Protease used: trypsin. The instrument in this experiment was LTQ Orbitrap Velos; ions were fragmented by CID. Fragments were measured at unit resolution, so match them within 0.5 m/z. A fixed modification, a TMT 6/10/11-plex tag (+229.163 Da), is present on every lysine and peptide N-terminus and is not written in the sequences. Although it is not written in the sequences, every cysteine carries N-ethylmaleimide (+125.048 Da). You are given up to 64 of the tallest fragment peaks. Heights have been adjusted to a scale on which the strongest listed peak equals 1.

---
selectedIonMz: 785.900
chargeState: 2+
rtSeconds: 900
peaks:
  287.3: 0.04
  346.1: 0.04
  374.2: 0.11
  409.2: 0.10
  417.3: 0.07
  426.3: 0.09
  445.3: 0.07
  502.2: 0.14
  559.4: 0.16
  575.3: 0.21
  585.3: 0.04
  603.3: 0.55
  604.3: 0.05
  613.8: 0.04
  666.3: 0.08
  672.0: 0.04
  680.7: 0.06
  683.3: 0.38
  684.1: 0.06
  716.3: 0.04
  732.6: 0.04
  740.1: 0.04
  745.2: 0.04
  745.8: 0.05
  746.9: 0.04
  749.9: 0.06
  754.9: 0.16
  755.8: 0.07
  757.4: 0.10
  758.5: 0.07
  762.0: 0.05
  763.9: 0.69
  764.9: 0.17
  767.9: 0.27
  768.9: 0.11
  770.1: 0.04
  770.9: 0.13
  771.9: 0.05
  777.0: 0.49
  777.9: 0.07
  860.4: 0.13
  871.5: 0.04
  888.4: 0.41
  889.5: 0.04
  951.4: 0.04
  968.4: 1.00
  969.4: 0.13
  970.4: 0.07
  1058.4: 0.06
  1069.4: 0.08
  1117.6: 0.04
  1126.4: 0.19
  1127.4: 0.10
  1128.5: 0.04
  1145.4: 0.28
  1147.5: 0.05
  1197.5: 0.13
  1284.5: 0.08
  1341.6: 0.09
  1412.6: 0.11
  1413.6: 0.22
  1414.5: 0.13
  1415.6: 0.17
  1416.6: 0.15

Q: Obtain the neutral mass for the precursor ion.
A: It is 1569.785 Da, since (m/z − 1.00728) × 2 gives that value.

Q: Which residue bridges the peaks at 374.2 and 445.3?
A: The separation is 71.1, consistent with alanine (A) at residue mass 71.0.

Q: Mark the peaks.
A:
ion	m/z
b1	287.3
a2	346.1
b2	374.2
y4-NH3	409.2
a3	417.3
y4	426.3
b3	445.3
b4	502.2
a5	575.3
b5-H2O	585.3
b5	603.3
b5 isotope	604.3
y7-NH3	666.3
y7	683.3
y7 isotope	684.1
b7	757.4
precursor-H2O++	777.0
a8	860.4
b8	888.4
b8 isotope	889.5
y10-NH3	951.4
y10	968.4
y10 isotope	969.4
b10	1058.4
y11	1069.4
y12	1126.4
y12 isotope	1127.4
b11	1145.4
y13	1197.5
y14	1284.5

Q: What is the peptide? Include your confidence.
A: GSAGTPGMP(ox)GSPGPR [very high, 99%]